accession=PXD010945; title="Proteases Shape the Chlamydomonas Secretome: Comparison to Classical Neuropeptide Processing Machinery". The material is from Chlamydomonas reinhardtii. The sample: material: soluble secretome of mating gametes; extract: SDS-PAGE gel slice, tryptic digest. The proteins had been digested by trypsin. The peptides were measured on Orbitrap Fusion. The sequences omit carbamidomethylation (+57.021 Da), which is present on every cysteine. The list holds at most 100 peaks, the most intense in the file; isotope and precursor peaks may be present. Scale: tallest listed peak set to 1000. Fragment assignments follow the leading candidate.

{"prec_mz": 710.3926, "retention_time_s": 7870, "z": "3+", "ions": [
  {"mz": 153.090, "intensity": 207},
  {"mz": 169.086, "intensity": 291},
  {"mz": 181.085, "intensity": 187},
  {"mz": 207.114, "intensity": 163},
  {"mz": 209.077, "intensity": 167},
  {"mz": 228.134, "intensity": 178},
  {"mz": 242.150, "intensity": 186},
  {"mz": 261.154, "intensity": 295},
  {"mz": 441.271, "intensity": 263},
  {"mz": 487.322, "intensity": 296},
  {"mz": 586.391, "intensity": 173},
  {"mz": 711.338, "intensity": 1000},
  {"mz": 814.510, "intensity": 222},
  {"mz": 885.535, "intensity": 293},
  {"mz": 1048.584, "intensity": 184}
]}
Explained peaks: 261.154 y2 +NK, 487.322 y4 +LL, 586.391 y5 +V, 814.510 y7 +DI, 885.535 y8 +A, 1048.584 y9 +Y, 228.134 b3 +GAV, 242.150 internal-QL, 441.271 internal-DIVL
What it could be:
1. GAVNEAQLQVAYADIVLLNK (fairly confident, 90%)
Elemental formula: C95H157N25O30 | Calculated mass: 2128.1528 Da | Intensity explained: 51% | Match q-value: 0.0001 | Organism: Chlamydomonas reinhardtii | Order not fixed by the main ion series: G1-V3, N4-A11, D14-I15, N19-K20